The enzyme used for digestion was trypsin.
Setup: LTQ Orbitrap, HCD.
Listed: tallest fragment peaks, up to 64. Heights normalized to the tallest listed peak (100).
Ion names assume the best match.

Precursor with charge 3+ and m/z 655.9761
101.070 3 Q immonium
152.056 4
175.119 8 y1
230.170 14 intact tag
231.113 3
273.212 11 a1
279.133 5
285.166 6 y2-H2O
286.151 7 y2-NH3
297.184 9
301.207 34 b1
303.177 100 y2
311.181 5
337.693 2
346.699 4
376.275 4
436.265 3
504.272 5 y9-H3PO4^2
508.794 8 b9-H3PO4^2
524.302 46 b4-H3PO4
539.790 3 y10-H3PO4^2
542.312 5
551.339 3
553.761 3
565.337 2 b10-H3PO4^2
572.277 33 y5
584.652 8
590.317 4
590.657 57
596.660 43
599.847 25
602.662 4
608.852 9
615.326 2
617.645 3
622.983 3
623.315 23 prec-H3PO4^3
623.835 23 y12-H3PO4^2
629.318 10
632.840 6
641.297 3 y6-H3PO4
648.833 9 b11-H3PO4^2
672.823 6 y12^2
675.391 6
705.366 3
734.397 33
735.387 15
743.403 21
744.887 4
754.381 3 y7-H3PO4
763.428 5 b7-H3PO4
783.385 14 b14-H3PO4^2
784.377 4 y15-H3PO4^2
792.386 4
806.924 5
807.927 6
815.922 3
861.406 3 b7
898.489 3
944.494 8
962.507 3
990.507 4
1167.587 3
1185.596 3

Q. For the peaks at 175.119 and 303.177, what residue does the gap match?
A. The residue mass of glutamine (Q) is 128.059, which matches the gap of 128.058.

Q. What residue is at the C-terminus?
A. Arginine, symbol R.

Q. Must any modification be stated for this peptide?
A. Yes, record a TMT 6/10/11-plex tag on the N-terminus, phosphorylation on S4 and phosphorylation on S11.

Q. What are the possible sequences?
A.
1. [+229.1629]-APGS[+79.9663]PAAPRIS[+79.9663]PGDQR (prob. 0.99)

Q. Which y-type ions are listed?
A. y1, y2, y5 and y12.

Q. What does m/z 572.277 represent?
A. m/z: 572.277 | Ion: y5 | Description: the last 5 residues (PGDQR), charge 1+

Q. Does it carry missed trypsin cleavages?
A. 1, C-terminal to R9.

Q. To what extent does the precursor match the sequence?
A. The deviation from the calculated m/z of 655.9764 is -0.4 ppm.